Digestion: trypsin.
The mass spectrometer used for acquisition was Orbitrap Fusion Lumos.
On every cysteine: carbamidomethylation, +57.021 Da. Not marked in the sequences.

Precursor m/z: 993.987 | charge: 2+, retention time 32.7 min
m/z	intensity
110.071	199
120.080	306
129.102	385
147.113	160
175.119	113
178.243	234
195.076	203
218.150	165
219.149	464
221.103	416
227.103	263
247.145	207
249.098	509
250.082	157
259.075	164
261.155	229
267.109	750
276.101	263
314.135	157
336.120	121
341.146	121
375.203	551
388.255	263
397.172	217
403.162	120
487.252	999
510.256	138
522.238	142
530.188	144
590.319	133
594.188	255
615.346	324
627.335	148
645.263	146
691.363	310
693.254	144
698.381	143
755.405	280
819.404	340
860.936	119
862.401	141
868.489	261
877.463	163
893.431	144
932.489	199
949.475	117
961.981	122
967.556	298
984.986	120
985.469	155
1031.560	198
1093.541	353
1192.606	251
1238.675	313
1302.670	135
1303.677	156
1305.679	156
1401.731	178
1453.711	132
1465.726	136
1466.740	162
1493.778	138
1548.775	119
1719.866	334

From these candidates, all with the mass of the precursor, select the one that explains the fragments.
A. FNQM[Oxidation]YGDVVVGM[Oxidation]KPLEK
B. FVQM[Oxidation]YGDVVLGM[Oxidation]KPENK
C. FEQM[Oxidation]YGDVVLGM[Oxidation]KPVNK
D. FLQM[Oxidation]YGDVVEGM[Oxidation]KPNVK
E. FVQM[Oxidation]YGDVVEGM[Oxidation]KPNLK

The answer is B.

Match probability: 0.99
Annotated peaks: 120.080 [immonium F], 129.102 [y1-18], 147.113 [y1], 219.149 [a2], 247.145 [b2], 261.155 [y2], 336.120 [internal YGD], 341.146 [internal PEN], 375.203 [b3], 487.252 [y4], 522.238 [b4], 615.346 [y5], 698.381 [y6-64], 755.405 [y7-64], 819.404 [y7], 862.401 [y15-17^2], 868.489 [y8-64], 932.489 [y8], 961.981 [precursor-64^2], 967.556 [y9-64], 984.986 [precursor-18^2], 985.469 [precursor-17^2], 1031.560 [y9], 1238.675 [y12-64], 1302.670 [y12], 1303.677 [y12+i], 1401.731 [y13-64], 1465.726 [y13], 1466.740 [y13+i], 1548.775 [y14-64]
Probable second peptide in the scan: EHPESTIVTDSVTSDGLAK (2+, m/z 993.49): 218.150 [y2], 267.109 [b2], 388.255 [y4], 590.319 [y6], 691.363 [y7], 877.463 [y9], 893.431 [b8], 1093.541 [y11], 1192.606 [y12], 1493.778 [y15], 1719.866 [y17]